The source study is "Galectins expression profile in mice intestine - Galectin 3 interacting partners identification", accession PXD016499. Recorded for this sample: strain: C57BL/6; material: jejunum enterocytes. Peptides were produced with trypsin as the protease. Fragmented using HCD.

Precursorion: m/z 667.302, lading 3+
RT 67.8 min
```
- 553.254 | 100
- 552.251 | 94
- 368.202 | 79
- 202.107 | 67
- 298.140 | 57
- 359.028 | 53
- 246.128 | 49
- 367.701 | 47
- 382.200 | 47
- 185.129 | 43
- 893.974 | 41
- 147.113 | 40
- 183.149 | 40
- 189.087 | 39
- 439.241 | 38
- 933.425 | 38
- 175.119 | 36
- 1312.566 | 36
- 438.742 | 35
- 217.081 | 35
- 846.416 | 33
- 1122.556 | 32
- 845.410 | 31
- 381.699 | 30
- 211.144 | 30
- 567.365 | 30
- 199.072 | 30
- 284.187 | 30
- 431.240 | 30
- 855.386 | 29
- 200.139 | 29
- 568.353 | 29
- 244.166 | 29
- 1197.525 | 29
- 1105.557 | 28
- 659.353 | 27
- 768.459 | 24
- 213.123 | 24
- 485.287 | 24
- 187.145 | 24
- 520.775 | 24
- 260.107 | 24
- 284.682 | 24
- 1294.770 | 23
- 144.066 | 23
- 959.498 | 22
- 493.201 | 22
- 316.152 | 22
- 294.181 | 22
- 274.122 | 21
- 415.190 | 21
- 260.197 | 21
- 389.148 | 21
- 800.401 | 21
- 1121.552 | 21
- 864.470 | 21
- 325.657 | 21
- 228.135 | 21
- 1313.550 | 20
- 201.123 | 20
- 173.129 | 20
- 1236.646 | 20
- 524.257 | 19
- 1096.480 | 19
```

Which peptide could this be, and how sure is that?
DTVVC[Carbamidomethyl]LDTYNC[Carbamidomethyl]DLHFK
Confidence in the match: 99%

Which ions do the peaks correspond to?
* 147.113 = y1
* 294.181 = y2
* 431.240 = y3
* 659.353 = y5
* 933.425 = y7
* 1096.480 = y8
* 1197.525 = y9
* 1312.566 = y10
* 217.081 = b2
* 316.152 = b3
* 199.072 = b2-H2O
* 298.140 = b3-H2O
* 189.087 = a2
* 389.148 = int C[Carbamidomethyl]LD

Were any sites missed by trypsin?
Missed sites: 0.